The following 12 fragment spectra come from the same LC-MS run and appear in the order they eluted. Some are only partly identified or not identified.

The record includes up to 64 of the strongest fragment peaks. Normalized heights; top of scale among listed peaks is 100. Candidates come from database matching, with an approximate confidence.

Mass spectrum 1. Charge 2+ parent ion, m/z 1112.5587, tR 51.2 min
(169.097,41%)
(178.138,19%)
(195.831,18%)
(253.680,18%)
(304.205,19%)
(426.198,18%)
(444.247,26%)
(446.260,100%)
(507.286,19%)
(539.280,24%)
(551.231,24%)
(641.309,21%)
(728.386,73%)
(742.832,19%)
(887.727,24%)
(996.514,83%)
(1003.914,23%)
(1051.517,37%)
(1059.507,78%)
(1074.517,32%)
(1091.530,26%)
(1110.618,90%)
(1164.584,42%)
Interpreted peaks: y4 446.26, y7 728.39, y10 1059.51, b5 539.28, b9 1051.52, b10 1164.58, PA internal 169.10, PAEQ internal 426.20
Assignment: IPAEQQQQQLPSM[+15.9949]PNAPTTK with an M+1 precursor (0.90)
Formula: C94H155N27O33S
Matched intensity: 47%
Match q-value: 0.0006
Protein's organism: Chlorella vulgaris
Neutral mass: 2223.103 Da (M+1 peak)

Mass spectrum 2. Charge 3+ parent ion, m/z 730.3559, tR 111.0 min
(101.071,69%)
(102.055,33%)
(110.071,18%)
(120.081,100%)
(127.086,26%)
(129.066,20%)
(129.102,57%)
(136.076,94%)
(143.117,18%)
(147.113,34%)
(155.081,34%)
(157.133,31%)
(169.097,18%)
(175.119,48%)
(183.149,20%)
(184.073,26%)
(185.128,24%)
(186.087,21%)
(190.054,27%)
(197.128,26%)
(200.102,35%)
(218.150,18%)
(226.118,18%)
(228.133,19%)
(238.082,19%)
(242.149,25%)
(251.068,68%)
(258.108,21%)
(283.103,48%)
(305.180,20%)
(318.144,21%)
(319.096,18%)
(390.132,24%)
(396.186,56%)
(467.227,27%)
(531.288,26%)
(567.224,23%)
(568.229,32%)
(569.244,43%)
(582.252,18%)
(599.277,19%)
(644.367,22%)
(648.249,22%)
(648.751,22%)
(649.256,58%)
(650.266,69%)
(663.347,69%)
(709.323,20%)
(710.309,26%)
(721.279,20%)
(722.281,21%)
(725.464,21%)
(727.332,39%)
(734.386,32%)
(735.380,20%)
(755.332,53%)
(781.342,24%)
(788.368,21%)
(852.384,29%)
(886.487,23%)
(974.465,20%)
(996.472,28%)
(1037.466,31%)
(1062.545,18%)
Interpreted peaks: y1 147.11, y2 218.15, y3 305.18, y7 781.34, y8 852.38, y10 1037.47, b1 186.09, b5 599.28, b6 727.33, y1-18 129.10, b2-17 283.10, b3-17 396.19, b4-17 467.23, b5-17 582.25, b6-18 709.32, b6-17 710.31, Q immonium 101.07
Assignment: [+57.0215]-QNLADQIAQLNAAM[+15.9949]DDVSAK (0.30)
Neutral mass: 2188.046 Da

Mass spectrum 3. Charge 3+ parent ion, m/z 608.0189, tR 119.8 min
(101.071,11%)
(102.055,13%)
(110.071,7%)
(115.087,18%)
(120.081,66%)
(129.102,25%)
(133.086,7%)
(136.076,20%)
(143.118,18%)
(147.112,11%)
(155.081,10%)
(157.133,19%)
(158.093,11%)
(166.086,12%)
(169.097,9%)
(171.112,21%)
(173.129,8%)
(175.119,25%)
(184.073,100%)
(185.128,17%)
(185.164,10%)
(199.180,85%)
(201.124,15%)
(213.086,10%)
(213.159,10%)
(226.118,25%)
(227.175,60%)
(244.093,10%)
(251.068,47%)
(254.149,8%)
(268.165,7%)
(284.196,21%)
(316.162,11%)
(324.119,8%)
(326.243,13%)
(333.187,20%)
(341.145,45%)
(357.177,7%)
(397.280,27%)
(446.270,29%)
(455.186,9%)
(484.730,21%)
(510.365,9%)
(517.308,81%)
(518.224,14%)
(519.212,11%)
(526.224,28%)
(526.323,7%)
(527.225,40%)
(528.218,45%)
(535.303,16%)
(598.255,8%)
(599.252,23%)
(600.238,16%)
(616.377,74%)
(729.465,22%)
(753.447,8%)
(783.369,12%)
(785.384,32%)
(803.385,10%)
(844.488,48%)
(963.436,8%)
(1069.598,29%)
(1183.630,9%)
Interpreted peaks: y1 175.12, y3 333.19, y4 446.27, y5 517.31, y6 616.38, y7 729.47, y8 844.49, y10 1069.60, y10^2+ 535.30, y11 1183.63, b2 227.18, b3 326.24, b4 397.28, b5 510.37, b7 753.45, y1-17 158.09, y3-17 316.16, a2 199.18, IVA internal 284.20, ENP internal 341.15, IEN internal 357.18, NPQD internal 455.19, Q immonium 101.07, E immonium 102.06
Assignment: IIVAIENPQDIVAISAR (0.99)
Formula: C81H140N22O25
Matched intensity: 46%
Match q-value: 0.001
Protein's organism: Chlorella vulgaris
Neutral mass: 1821.035 Da

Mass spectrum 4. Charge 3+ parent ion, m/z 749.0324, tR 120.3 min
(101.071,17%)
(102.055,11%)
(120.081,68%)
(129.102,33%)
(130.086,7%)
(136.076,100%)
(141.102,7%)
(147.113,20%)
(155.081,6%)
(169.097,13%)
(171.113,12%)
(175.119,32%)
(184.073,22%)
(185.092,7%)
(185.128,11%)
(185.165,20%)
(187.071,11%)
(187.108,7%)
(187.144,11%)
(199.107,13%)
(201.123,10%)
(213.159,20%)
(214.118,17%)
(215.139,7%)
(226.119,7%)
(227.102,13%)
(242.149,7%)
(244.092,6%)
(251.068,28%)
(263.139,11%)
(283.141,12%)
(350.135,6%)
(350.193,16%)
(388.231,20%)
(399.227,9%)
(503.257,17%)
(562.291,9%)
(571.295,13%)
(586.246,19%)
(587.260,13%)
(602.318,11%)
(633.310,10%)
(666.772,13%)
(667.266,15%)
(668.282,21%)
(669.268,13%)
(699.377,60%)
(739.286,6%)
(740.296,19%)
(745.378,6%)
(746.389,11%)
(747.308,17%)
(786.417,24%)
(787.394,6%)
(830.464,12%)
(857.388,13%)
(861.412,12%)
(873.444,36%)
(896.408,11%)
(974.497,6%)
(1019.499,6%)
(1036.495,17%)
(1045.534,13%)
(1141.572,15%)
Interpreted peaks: y1 175.12, y4 388.23, y5 503.26, y6 602.32, y7 699.38, y7^2+ 350.19, y8 786.42, y9 873.44, y10 1036.50, b2 213.16, b5 562.29, a2 185.17, SP internal 185.09, AI internal 185.13, DA internal 187.07, AAA internal 214.12, IAG internal 242.15, YDA internal 350.14, F immonium 120.08, Y immonium 136.08
Assignment: VLYDAIAGSN[+0.9840]GFYSSPVDAAAR (0.85) or VLYDAIAGSNGFYSSPVDAAAR with an M+1 precursor (0.05)
A deamidated peptide is hard to tell from a heavier isotope of the unmodified one.
Formula: C100H149N25O34
Matched intensity: 48%
Protein's organism: Chlorella vulgaris
Neutral mass: 2244.075 Da

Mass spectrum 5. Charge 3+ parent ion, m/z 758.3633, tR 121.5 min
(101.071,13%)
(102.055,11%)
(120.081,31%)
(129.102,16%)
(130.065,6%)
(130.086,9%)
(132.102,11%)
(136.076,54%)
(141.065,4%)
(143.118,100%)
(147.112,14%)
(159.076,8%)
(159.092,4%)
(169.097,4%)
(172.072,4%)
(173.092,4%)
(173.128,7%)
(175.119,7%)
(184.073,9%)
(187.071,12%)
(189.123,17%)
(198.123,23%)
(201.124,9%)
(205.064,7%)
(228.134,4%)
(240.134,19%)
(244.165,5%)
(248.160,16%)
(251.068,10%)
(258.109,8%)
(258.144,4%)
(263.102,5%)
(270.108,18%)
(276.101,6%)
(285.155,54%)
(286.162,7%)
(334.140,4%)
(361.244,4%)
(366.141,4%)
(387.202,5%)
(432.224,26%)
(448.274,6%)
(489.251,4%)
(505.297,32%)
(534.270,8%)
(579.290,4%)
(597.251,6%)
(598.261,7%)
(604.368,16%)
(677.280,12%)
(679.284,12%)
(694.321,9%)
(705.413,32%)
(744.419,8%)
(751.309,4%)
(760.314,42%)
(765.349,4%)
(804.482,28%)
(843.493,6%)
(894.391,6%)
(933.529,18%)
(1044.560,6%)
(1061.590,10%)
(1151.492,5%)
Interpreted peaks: y1 147.11, y2 248.16, y3 361.24, y4 448.27, y5 505.30, y6 604.37, y7 705.41, y8 804.48, y9 933.53, y10 1061.59, b2 285.16, b3 432.22, b4 579.29, b5 694.32, b6 765.35, b7 894.39, y1-18 129.10, y1-17 130.09, y10-17 1044.56, a1 143.12, DA-28 internal 159.08, GN internal 172.07, VT-28 internal 173.13, DA internal 187.07, VT internal 201.12, TVG-18 internal 240.13, QE internal 258.11, TVG internal 258.14, FD internal 263.10, M[+15.9949]Q internal 276.10, FDA internal 334.14, Q immonium 101.07, E immonium 102.06, F immonium 120.08
Assignment: [+57.0215]-LNFFDAEGNM[+15.9949]QEVTVGSLTK (0.70)
Neutral mass: 2272.068 Da

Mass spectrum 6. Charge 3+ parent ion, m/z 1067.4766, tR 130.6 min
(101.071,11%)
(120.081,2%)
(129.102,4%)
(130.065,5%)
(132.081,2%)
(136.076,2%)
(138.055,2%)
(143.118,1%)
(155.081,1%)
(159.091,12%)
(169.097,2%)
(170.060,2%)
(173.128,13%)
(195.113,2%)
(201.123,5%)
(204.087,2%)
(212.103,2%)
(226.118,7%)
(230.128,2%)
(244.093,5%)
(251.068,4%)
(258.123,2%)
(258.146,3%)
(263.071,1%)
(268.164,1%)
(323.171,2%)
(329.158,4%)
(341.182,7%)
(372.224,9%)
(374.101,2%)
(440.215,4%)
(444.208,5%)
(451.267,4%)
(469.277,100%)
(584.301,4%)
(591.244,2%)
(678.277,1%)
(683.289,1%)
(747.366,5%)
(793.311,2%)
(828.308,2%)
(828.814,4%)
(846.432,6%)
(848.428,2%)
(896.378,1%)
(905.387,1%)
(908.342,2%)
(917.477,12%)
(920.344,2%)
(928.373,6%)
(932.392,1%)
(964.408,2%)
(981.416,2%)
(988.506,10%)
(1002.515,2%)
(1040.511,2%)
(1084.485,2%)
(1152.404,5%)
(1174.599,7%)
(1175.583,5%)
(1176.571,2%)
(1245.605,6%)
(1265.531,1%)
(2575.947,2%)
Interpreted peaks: y3 372.22, y4 469.28, y5 584.30, y6 747.37, y7 846.43, y8 917.48, y9 988.51, y10 1174.60, y11 1245.61, y18^2+ 1040.51, b2 201.12, b4 444.21, b5 591.24, b16^2+ 928.37, y1-18 129.10, y2-17 258.15, y4-18 451.27, a2 173.13, PP internal 195.11, PQ internal 226.12, AW-28 internal 230.13, QD internal 244.09, AW internal 258.12, DM[+15.9949] internal 263.07, PPQ internal 323.17, DGR internal 329.16, Q immonium 101.07, Y immonium 136.08, W immonium 159.09
Assignment: SLQDM[+15.9949]LDEDGRDYGEDVAWAAVYDPPQK with an M+1 precursor (0.99)
Formula: C138H203N35O51S
Matched intensity: 76%
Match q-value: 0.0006
Protein's organism: Chlorella vulgaris
Neutral mass: 3199.408 Da (M+1 peak)

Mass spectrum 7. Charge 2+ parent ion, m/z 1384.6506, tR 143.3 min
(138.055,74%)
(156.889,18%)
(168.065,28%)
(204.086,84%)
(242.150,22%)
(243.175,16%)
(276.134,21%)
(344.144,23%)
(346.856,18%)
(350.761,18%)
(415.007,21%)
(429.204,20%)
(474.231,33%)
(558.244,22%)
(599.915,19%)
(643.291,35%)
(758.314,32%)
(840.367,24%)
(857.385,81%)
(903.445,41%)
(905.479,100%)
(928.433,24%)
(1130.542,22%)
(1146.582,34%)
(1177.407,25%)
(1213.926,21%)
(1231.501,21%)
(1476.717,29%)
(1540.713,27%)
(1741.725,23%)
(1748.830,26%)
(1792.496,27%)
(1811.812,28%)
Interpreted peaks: y7 905.48, y13 1540.71, y16 1811.81, b4 429.20, b5 558.24, b8 857.39, y10-64 1146.58, y13-64 1476.72, AVA internal 242.15, VDE internal 344.14, PTFQ internal 474.23
Assignment: VDVDEVEAVAAEC[+57.0215]GISAM[+15.9949]PTFQVWK with an M+1 precursor (0.90)
Formula: C121H187N29O41S2
Matched intensity: 40%
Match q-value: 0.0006
Protein's organism: Chlorella vulgaris
Neutral mass: 2767.287 Da (M+1 peak)

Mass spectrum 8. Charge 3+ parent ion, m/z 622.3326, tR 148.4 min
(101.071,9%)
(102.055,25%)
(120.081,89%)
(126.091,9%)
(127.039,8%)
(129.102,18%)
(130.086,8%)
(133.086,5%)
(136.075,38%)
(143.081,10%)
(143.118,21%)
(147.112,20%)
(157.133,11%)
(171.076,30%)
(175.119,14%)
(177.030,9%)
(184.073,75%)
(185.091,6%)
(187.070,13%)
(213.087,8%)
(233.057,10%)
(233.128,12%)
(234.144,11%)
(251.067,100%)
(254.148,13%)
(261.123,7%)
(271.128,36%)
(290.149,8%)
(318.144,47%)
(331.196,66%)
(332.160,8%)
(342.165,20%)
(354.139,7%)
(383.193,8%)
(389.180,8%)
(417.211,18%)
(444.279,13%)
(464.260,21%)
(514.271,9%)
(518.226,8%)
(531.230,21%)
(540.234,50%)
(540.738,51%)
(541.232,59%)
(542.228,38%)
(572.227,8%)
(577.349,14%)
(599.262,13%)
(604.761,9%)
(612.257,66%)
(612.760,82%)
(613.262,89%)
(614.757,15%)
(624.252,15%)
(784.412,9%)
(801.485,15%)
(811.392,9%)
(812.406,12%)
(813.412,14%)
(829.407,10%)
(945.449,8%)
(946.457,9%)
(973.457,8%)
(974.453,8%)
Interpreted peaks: y1 147.11, y2 234.14, y3 331.20, y4 444.28, b2 171.08, b3 318.14, b4 417.21, y1-18 129.10, y1-17 130.09, a2 143.08, a3 290.15, PYA internal 332.16, PYAG internal 389.18, PYAGE internal 518.23, E immonium 102.06, F immonium 120.08, Y immonium 136.08
Assignment: [+26.0157]-SGFVPYAGEGFAVLIPSK (0.40)
Neutral mass: 1863.976 Da

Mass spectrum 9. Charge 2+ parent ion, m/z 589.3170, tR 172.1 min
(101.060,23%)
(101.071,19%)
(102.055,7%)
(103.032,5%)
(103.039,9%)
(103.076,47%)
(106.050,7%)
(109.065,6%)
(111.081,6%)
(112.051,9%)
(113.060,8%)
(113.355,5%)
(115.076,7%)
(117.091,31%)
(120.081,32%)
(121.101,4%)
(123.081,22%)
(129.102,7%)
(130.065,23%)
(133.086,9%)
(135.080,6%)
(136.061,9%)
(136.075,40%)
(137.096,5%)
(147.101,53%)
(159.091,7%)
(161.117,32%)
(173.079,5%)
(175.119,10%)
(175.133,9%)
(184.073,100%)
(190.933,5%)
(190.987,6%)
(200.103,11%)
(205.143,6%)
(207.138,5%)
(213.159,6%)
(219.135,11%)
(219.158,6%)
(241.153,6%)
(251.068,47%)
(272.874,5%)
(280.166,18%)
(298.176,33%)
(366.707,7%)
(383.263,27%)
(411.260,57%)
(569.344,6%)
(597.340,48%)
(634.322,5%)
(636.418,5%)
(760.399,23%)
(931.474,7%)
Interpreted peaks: y1 106.05, y2 219.14, b2 241.15, b3 298.18, b4 411.26, b5 597.34, b6 760.40, b3-18 280.17, a2 213.16, a4 383.26, a5 569.34, Q immonium 101.07, Y immonium 136.08, W immonium 159.09
Assignment: [+26.0157]-ITGLWYAQLS (0.90)
Matched intensity: 34%
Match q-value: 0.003
Protein's organism: Chlorella vulgaris
Neutral mass: 1176.619 Da

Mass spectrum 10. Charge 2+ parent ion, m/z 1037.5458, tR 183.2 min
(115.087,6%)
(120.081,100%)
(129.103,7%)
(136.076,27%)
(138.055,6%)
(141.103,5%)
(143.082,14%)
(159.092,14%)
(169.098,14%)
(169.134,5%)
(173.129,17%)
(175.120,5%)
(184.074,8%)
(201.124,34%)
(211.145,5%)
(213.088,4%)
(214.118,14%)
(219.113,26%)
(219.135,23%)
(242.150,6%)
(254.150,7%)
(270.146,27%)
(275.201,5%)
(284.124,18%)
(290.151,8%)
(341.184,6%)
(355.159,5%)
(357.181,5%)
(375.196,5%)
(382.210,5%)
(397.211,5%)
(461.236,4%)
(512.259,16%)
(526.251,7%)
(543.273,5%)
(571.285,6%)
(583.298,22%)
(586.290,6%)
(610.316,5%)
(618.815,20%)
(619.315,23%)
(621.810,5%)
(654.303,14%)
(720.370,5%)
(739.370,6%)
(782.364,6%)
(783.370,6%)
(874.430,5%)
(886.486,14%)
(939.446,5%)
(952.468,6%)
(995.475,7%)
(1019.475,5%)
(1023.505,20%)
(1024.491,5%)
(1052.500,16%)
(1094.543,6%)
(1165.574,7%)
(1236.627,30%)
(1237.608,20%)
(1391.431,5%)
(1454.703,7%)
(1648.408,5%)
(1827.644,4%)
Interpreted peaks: y2 219.14, b2 143.08, b3 214.12, b5 382.21, b7 610.32, b8 739.37, b10 995.48, b11 1052.50, b12 1165.57, b13 1236.63, b15 1454.70, y2-18 201.12, a2 115.09, GLA internal 242.15, PAD internal 284.12, AFA internal 290.15, APAD internal 355.16, PADL internal 397.21, PADLE internal 526.25, F immonium 120.08
Assignment: AAAPADLEQQGLAFALSSLSL with an M+1 precursor (0.99)
Formula: C92H149N23O31
Matched intensity: 43%
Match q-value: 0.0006
Protein's organism: Chlorella vulgaris
Neutral mass: 2073.077 Da (M+1 peak)

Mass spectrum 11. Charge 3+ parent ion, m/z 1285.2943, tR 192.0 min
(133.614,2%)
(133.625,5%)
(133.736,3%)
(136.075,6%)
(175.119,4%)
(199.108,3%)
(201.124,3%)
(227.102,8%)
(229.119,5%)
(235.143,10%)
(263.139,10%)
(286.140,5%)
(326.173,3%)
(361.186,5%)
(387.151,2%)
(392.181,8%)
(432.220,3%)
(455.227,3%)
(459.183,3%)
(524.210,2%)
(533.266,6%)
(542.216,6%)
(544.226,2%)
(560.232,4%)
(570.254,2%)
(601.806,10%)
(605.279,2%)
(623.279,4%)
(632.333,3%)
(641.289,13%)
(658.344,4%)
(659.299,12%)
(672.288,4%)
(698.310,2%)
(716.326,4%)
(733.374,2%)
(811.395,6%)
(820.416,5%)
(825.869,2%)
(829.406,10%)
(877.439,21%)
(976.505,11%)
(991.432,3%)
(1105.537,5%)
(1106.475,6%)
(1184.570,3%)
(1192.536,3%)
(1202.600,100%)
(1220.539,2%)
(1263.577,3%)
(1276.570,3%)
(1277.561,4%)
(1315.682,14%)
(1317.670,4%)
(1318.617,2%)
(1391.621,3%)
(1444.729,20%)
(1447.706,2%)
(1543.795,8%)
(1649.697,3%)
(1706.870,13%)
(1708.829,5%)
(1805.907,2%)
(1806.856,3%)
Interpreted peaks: y1 175.12, y3 361.19, y4 432.22, y5 533.27, y6 632.33, y7 733.37, y8 820.42, y9 877.44, y10 976.51, y11 1105.54, y12 1202.60, y12^2+ 601.81, y13 1315.68, y13^2+ 658.34, y14 1444.73, y15 1543.80, y16 1706.87, y17 1805.91, b6 459.18, b7 560.23, b8 659.30, b9 716.33, b10 829.41, b13 1192.54, b14 1263.58, b15 1391.62, y12-18 1184.57, b7-18 542.22, b8-18 641.29, b9-18 698.31, b10-18 811.40, PE-28 internal 199.11, TV internal 201.12, PE internal 227.10, DL internal 229.12, VY-28 internal 235.14, VY internal 263.14, LGD internal 286.14, PEV internal 326.17, QEE internal 387.15, YVE internal 392.18, Y immonium 136.08
Assignment: ADGGSATVGITDFAQEELGDLVYVELPEVGSTVTAGER with an M+1 precursor (0.98)
Formula: C166H262N42O63
Matched intensity: 85%
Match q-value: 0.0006
Protein's organism: Chlorella vulgaris
Neutral mass: 3852.861 Da (M+1 peak)

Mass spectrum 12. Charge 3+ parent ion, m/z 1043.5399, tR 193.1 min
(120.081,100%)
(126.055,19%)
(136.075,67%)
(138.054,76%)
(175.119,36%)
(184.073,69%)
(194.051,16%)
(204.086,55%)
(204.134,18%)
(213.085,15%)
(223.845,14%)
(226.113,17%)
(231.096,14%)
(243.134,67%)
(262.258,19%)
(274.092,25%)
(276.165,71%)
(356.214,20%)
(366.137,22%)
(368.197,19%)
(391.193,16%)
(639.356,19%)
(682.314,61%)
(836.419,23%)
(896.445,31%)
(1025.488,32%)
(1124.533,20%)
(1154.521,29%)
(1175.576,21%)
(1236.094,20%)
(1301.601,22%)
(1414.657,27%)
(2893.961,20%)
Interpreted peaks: y1 175.12, y2 276.17, y3 391.19, y5 682.31, y7 896.45, y8 1025.49, y9 1154.52, y10 1301.60, b2 243.13, b3 356.21, ET-18 internal 213.09, ET internal 231.10, F immonium 120.08, Y immonium 136.08
Assignment: ELLVTTPGLGQ[+0.9840]YISGAILFEETLYQDTR (0.50) or ELLVTTPGLGQYISGAILFEETLYQDTR with an M+1 precursor (0.40)
A deamidated peptide is hard to tell from a heavier isotope of the unmodified one.
Protein's organism: Chlorella vulgaris
Neutral mass: 3127.598 Da

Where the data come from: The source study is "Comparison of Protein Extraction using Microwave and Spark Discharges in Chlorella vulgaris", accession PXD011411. Material from Chlorella vulgaris was analysed. The study compares protein extraction from the green alga Chlorella vulgaris by classical microwave treatment and by a self-developed spark discharge (plasma), and looks at protein modifications to judge which method is gentler. Proteins were recovered from the supernatant and the pellet, processed either directly after treatment or after 2 h incubation on ice. Sample details: material: whole cells; treatment: spark discharge; extract: pellet; time: directly processed. Proteins were cut into peptides with trypsin. MS instrument: Q Exactive | fragmentation: HCD.